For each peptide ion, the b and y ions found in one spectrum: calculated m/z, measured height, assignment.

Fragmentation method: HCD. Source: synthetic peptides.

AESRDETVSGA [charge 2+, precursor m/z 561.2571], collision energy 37
147.076, int 97 [y2]
201.087, int 15 [b2]
234.108, int 56 [y3]
444.220, int 6 [b4]
488.223, int 5 [b9++]
559.247, int 14 [b5]
688.290, int 50 [b6]
789.337, int 100 [b7]
888.406, int 51 [b8]
921.427, int 11 [y9]
975.438, int 25 [b9]

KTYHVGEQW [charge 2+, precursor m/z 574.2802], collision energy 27
205.097, int 55 [y1]
230.150, int 5 [b2]
333.156, int 20 [y2]
393.213, int 7 [b3]
408.206, int 17 [b7++]
462.198, int 1 [y3]
472.235, int 100 [b8++]
510.233, int 2 [y8++]
519.220, int 11 [y4]
530.272, int 34 [b4]
618.288, int 17 [y5]
629.341, int 57 [b5]
686.362, int 11 [b6]
755.347, int 18 [y6]
815.405, int 56 [b7]
918.410, int 16 [y7]
943.463, int 90 [b8]
1019.458, int 33 [y8]

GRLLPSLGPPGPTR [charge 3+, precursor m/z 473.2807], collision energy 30
175.119, int 3 [y1]
187.113, int 1 [y3++]
214.130, int 1 [b2]
264.150, int 16 [y5++]
269.179, int 2 [b5++]
312.677, int 54 [y6++]
327.214, int 1 [b3]
369.237, int 1 [b7++]
373.219, int 7 [y3]
397.748, int 6 [b8++]
430.241, int 9 [y4]
440.298, int 8 [b4]
446.274, int 1 [b9++]
527.294, int 100 [y5]
681.368, int 28 [y7]
737.467, int 10 [b7]
794.488, int 55 [b8]
881.484, int 1 [y9]

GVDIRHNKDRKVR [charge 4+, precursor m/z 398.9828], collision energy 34
157.097, int 4 [b2]
175.119, int 4 [y1]
272.124, int 1 [b3]
274.187, int 1 [y2]
279.695, int 9 [y4++]
305.854, int 1 [y7+++]
337.209, int 1 [y5++]
351.541, int 1 [y8+++]
401.256, int 2 [y6++]
402.282, int 3 [y3]
403.574, int 5 [y9+++]
441.269, int 67 [y10+++]
458.278, int 4 [y7++]
460.757, int 1 [b8++]
473.604, int 5 [b12+++]
479.611, int 100 [y11+++]
512.634, int 2 [y12+++]
526.807, int 7 [y8++]

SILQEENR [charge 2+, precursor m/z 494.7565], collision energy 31
175.119, int 6 [y1]
201.123, int 53 [b2]
274.127, int 1 [y4++]
289.162, int 15 [y2]
314.207, int 6 [b3]
338.156, int 4 [y5++]
394.698, int 10 [y6++]
418.204, int 14 [y3]
442.266, int 1 [b4]
451.241, int 1 [y7++]
547.247, int 57 [y4]
571.309, int 1 [b5]
675.306, int 60 [y5]
788.390, int 100 [y6]
901.474, int 1 [y7]

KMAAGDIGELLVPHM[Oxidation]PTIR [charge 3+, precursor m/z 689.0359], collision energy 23
175.119, int 3 [y1]
260.143, int 3 [b2]
288.203, int 3 [y2]
385.703, int 2 [y6++]
402.217, int 8 [b4]
434.229, int 76 [y7++]
483.763, int 12 [y8++]
486.303, int 7 [y4]
493.752, int 14 [b10++]
540.305, int 4 [y9++]
550.294, int 23 [b11++]
574.265, int 3 [b6]
596.847, int 3 [y10++]
599.829, int 14 [b12++]
633.339, int 4 [y5]
746.421, int 10 [y13++]
770.398, int 3 [y6]
790.402, int 9 [b15++]
832.445, int 10 [y15++]
867.451, int 100 [y7]
867.964, int 9 [y16++]
873.413, int 11 [b9]
903.483, int 47 [y17++]
966.519, int 11 [y8]
969.003, int 27 [y18++]
986.498, int 22 [b10]
1099.582, int 24 [b11]
1198.650, int 26 [b12]

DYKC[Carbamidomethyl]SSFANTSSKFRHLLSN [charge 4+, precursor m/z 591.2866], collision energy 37
133.061, int 100 [y1]
220.093, int 28 [y2]
279.098, int 8 [b2]
292.164, int 6 [y5++]
333.177, int 5 [y3]
567.223, int 11 [b4]
583.320, int 9 [y5]
594.828, int 19 [y10++]
645.352, int 20 [y11++]
654.255, int 7 [b5]
702.373, int 29 [y12++]
737.892, int 24 [y13++]
741.287, int 21 [b6]
811.426, int 10 [y14++]
886.489, int 12 [y7]
888.356, int 6 [b7]
1101.616, int 9 [y9]

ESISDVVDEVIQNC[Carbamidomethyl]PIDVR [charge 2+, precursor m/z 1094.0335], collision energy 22
175.119, int 37 [y1]
274.187, int 27 [y2]
389.214, int 35 [y3]
532.225, int 5 [b5]
599.351, int 79 [y5]
631.293, int 17 [b6]
730.362, int 14 [b7]
759.382, int 51 [y6]
845.389, int 12 [b8]
873.425, int 56 [y7]
929.454, int 6 [y16++]
974.431, int 17 [b9]
1001.483, int 100 [y8]
1073.500, int 43 [b10]
1114.567, int 87 [y9]
1186.584, int 35 [b11]
1213.636, int 31 [y10]
1314.642, int 22 [b12]
1342.678, int 21 [y11]
1428.685, int 15 [b13]
1457.705, int 54 [y12]
1556.774, int 33 [y13]
1588.716, int 29 [b14]
1798.853, int 13 [b16]
1913.880, int 4 [b17]

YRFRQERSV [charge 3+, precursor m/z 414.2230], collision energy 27
118.086, int 10 [y1]
205.118, int 11 [y2]
312.174, int 43 [b4++]
320.172, int 19 [b2]
361.219, int 18 [y3]
376.204, int 15 [b5++]
387.714, int 7 [y6++]
440.725, int 27 [b6++]
461.249, int 100 [y7++]
467.240, int 4 [b3]
490.262, int 25 [y4]
618.321, int 32 [y5]

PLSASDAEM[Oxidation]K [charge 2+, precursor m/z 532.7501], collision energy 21
147.113, int 1 [y1]
211.144, int 49 [b2]
294.148, int 8 [y2]
298.176, int 9 [b3]
369.213, int 5 [b4]
456.245, int 2 [b5]
484.224, int 2 [y9++]
494.228, int 8 [y4]
571.272, int 6 [b6]
609.255, int 3 [y5]
642.309, int 1 [b7]
696.287, int 13 [y6]
767.324, int 11 [y7]
771.352, int 4 [b8]
854.356, int 100 [y8]
918.387, int 2 [b9]
967.440, int 12 [y9]